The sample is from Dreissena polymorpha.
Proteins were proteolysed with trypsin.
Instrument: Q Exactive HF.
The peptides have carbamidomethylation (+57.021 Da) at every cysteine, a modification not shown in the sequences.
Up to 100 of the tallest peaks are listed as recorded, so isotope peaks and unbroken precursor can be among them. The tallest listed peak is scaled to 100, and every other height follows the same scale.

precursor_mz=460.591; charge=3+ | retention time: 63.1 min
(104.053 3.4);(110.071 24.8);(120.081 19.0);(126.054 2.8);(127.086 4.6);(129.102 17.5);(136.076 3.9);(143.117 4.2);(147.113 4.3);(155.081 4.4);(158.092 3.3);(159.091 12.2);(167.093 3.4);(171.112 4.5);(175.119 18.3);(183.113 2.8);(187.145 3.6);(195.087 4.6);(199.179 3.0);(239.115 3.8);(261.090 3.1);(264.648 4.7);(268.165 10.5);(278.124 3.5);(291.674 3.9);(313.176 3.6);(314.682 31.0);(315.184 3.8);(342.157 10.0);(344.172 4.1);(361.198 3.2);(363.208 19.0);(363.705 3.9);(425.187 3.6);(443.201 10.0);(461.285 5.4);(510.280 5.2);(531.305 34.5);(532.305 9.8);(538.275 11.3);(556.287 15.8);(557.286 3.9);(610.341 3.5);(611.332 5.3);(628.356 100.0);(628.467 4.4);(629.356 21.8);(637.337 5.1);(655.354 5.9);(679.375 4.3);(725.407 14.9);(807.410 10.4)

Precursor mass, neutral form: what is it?
1378.751 Da. Working: subtract the proton mass 1.00728 from the m/z, then multiply by 3.

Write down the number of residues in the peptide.
12 residues long.

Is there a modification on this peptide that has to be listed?
No modification to report.

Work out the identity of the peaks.
110.07 -> imm(H), 120.08 -> imm(F), 127.09 -> int(PG-CO), 143.12 -> int(GL-CO), 155.08 -> int(PG), 158.09 -> y1-NH3, 159.09 -> imm(W), 167.09 -> int(GH-CO), 171.11 -> int(GL), 175.12 -> y1, 195.09 -> int(GH), 239.12 -> int(HT), 268.17 -> int(PGL), 314.68 -> y5(2+), 315.18 -> y5(2+) isotope, 342.16 -> b3, 344.17 -> y2-NH3, 361.20 -> y2, 363.21 -> y6(2+), 425.19 -> b4-H2O, 443.20 -> b4, 510.28 -> b10(2+), 531.31 -> y4, 532.31 -> y4 isotope, 538.28 -> b5-H2O, 556.29 -> b5, 557.29 -> b5 isotope, 611.33 -> y5-NH3, 628.36 -> y5, 629.36 -> y5 isotope, 637.34 -> b6-H2O, 655.35 -> b6, 725.41 -> y6

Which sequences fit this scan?
FGHTLVPPGLWR [99%]

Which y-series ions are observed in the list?
y1, y2, y4, y5 and y6.